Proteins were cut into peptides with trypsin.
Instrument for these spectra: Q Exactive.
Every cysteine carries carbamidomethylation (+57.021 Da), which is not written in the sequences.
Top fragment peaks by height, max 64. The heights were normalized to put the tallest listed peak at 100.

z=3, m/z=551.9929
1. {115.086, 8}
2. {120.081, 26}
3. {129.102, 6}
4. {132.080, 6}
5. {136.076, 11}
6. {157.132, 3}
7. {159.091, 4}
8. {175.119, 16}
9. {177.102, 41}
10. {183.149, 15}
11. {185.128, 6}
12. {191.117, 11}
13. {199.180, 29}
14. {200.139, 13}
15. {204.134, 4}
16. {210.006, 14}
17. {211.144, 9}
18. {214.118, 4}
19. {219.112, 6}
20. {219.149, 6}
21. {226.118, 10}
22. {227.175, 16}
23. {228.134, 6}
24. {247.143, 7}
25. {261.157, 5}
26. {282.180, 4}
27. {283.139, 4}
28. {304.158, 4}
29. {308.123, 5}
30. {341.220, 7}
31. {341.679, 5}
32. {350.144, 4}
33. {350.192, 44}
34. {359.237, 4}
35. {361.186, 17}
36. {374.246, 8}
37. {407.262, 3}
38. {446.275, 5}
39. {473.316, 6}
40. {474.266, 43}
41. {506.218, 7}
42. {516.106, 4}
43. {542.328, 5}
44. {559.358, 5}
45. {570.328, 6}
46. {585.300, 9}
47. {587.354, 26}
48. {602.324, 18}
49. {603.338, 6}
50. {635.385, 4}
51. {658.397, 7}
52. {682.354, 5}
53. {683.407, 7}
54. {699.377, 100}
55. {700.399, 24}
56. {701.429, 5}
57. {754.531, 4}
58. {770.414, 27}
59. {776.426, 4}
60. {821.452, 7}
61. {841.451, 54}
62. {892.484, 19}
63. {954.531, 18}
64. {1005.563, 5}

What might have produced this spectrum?
1) IIFVNILAAPQGIER, probability 99%

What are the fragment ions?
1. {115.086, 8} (?)
2. {120.081, 26} (Imm-F)
3. {129.102, 6} (?)
4. {132.080, 6} (?)
5. {136.076, 11} (?)
6. {157.132, 3} (int LA-CO)
7. {159.091, 4} (?)
8. {175.119, 16} (y1)
9. {177.102, 41} (?)
10. {183.149, 15} (?)
11. {185.128, 6} (int LA)
12. {191.117, 11} (?)
13. {199.180, 29} (a2)
14. {200.139, 13} (int NI-CO)
15. {204.134, 4} (?)
16. {210.006, 14} (?)
17. {211.144, 9} (?)
18. {214.118, 4} (int VN)
19. {219.112, 6} (?)
20. {219.149, 6} (int FV-CO)
21. {226.118, 10} (int PQ)
22. {227.175, 16} (b2)
23. {228.134, 6} (int NI)
24. {247.143, 7} (int FV)
25. {261.157, 5} (int IF)
26. {282.180, 4} (?)
27. {283.139, 4} (int PQG)
28. {304.158, 4} (y2)
29. {308.123, 5} (?)
30. {341.220, 7} (int NIL)
31. {341.679, 5} (y6-NH3^2+)
32. {350.144, 4} (?)
33. {350.192, 44} (y6^2+)
34. {359.237, 4} (?)
35. {361.186, 17} (int FVN)
36. {374.246, 8} (b3)
37. {407.262, 3} (?)
38. {446.275, 5} (?)
39. {473.316, 6} (b4)
40. {474.266, 43} (y4)
41. {506.218, 7} (?)
42. {516.106, 4} (?)
43. {542.328, 5} (?)
44. {559.358, 5} (a5)
45. {570.328, 6} (b5-NH3)
46. {585.300, 9} (y5-NH3)
47. {587.354, 26} (b5)
48. {602.324, 18} (y5)
49. {603.338, 6} (?)
50. {635.385, 4} (?)
51. {658.397, 7} (?)
52. {682.354, 5} (y6-NH3)
53. {683.407, 7} (b6-NH3)
54. {699.377, 100} (y6)
55. {700.399, 24} (?)
56. {701.429, 5} (?)
57. {754.531, 4} (?)
58. {770.414, 27} (y7)
59. {776.426, 4} (?)
60. {821.452, 7} (?)
61. {841.451, 54} (y8)
62. {892.484, 19} (?)
63. {954.531, 18} (y9)
64. {1005.563, 5} (?)

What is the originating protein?
Uracil phosphoribosyltransferase (uprt, Q26998), residues 190 to 204.